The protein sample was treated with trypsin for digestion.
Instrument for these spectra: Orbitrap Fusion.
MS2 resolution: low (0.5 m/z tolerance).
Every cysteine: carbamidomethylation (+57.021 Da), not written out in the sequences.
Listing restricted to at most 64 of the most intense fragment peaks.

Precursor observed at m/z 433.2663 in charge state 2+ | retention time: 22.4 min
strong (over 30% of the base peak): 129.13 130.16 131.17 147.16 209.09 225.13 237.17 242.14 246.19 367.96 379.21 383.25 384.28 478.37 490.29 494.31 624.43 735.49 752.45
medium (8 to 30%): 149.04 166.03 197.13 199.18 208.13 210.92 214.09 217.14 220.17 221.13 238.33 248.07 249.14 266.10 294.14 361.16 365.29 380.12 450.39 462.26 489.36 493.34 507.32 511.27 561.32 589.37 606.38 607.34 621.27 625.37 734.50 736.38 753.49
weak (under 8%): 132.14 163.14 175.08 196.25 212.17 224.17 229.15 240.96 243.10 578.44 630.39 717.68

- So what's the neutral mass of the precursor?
  From (m/z − 1.00728) × 2 we get 864.518 Da.

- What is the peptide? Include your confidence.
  {"IQLQHVK": "firm, 99%"}

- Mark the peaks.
  - y1-H2O, 129.13
- y1, 147.16
- a2, 214.09
- b2-H2O, 224.17
- b2-NH3, 225.13
- y2-NH3, 229.15
- b2, 242.14
- y2, 246.19
- y3-H2O, 365.29
- y3, 383.25
- y4, 511.27
- y5-NH3, 607.34
- y5, 624.43
- y5 iso1, 625.37
- y6, 752.45
- y6 iso1, 753.49